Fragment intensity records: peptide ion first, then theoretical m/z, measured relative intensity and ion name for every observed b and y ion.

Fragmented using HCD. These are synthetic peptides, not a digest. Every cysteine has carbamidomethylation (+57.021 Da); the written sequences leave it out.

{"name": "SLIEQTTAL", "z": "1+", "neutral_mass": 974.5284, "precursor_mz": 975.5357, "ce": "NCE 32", "peakList": {"132.102": [6.0, "y1+"], "201.123": [100.0, "b2+"], "203.139": [6.0, "y2+"], "314.207": [78.0, "b3+"], "405.234": [6.0, "y4+"], "443.250": [43.0, "b4+"], "533.293": [6.0, "y5+"], "571.309": [15.0, "b5+"], "672.356": [12.0, "b6+"]}}

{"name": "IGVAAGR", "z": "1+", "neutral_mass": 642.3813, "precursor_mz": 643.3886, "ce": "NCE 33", "peakList": {"171.113": [14.0, "b2+"], "175.119": [100.0, "y1+"], "232.140": [18.0, "y2+"], "270.181": [45.0, "b3+"], "303.178": [14.0, "y3+"], "341.218": [38.0, "b4+"], "374.215": [17.0, "y4+"], "412.255": [29.0, "b5+"]}}

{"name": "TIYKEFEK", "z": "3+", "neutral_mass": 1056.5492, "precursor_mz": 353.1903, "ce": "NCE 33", "peakList": {"147.113": [83.0, "y1+"], "215.139": [13.0, "b2+"], "276.155": [44.0, "y2+"], "340.684": [13.0, "y5++"], "422.216": [27.0, "y6++"], "423.224": [73.0, "y3+"], "552.266": [100.0, "y4+"], "680.361": [83.0, "y5+"], "843.425": [26.0, "y6+"]}}

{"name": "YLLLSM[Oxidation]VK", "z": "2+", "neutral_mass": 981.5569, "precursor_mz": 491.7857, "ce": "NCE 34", "peakList": {"147.113": [5.9, "y1+"], "246.181": [11.8, "y2+"], "277.155": [70.6, "b2+"], "390.239": [5.9, "b3+"], "393.217": [11.8, "y3+"], "480.249": [51.0, "y4+"], "593.333": [58.8, "y5+"], "706.417": [100.0, "y6+"], "819.501": [15.7, "y7+"]}}

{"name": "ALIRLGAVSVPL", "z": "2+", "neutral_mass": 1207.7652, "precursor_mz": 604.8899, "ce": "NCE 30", "peakList": {"229.155": [100.0, "y2+"], "328.223": [2.0, "y3+"], "441.282": [1.0, "b9++"], "695.456": [2.0, "b7+"], "794.525": [4.0, "b8+"], "881.557": [11.0, "b9+"], "980.625": [52.0, "b10+"]}}

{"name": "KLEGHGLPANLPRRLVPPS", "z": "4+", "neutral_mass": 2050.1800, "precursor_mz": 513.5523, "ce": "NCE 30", "peakList": {"106.050": [2.0, "y1+"], "283.158": [7.0, "b5++"], "300.155": [4.0, "y3+"], "311.669": [12.0, "b6++"], "368.211": [12.0, "b7++"], "439.598": [19.0, "y12+++"], "541.986": [2.0, "y15+++"], "560.993": [4.0, "y16+++"], "574.849": [2.0, "y10++"], "584.685": [1.0, "b16+++"], "604.008": [7.0, "y17+++"], "610.367": [4.0, "y11++"], "622.331": [6.0, "b6+"], "641.702": [25.0, "y18+++"], "658.893": [100.0, "y12++"], "715.436": [3.0, "y13++"], "735.415": [3.0, "b7+"], "743.946": [14.0, "y14++"]}}

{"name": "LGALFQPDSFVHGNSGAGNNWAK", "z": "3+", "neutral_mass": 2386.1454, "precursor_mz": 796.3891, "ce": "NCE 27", "peakList": {"147.113": [2.0, "y1+"], "171.113": [8.0, "b2+"], "218.150": [3.0, "y2+"], "242.150": [32.0, "b3+"], "355.234": [9.0, "b4+"], "502.302": [7.0, "b5+"], "518.272": [3.0, "y4+"], "606.779": [5.0, "y12++"], "630.361": [7.0, "b6+"], "656.313": [3.0, "y13++"], "689.337": [2.0, "y6+"], "773.363": [8.0, "y15++"], "817.395": [2.0, "y8+"], "830.877": [3.0, "y16++"], "879.403": [100.0, "y17++"], "904.427": [2.0, "y9+"], "943.432": [11.0, "y18++"], "1016.967": [33.0, "y19++"], "1018.470": [8.0, "y10+"], "1073.509": [7.0, "y20++"], "1075.492": [8.0, "y11+"], "1109.027": [3.0, "y21++"], "1137.538": [6.0, "y22++"], "1212.550": [7.0, "y12+"], "1311.619": [2.0, "y13+"], "1757.799": [2.0, "y17+"]}}